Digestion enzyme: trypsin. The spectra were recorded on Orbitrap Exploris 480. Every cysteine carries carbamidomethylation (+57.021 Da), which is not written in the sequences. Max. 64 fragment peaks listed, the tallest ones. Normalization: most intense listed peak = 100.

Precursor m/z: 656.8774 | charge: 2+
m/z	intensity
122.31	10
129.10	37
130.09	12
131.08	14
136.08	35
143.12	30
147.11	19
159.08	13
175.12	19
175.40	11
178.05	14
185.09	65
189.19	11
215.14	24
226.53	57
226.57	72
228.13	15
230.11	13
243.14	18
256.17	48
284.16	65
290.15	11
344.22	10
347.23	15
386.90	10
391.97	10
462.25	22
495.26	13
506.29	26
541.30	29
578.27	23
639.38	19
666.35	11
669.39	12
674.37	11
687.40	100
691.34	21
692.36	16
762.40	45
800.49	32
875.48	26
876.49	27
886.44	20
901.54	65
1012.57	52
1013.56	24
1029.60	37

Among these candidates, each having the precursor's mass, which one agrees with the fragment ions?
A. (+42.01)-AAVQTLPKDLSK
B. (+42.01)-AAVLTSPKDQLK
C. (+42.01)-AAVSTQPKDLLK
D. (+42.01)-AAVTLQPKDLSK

The answer is A, (+42.01)-AAVQTLPKDLSK. Matched b and y ions by option: 9 for A, 4 for B, 4 for C and 7 for D.

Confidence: 99%
Fragment ions:
y1-H2O	129.10
y1-NH3	130.09
y1	147.11
b2	185.09
internal TL	215.14
internal VQ	228.13
internal QT	230.11
a3	256.17
b3	284.16
y3	347.23
y4	462.25
y9-H2O++	506.29
internal PKDLS	541.30
y6-H2O	669.39
y6	687.40
y7	800.49
y8	901.54
y9-NH3	1012.57
y9	1029.60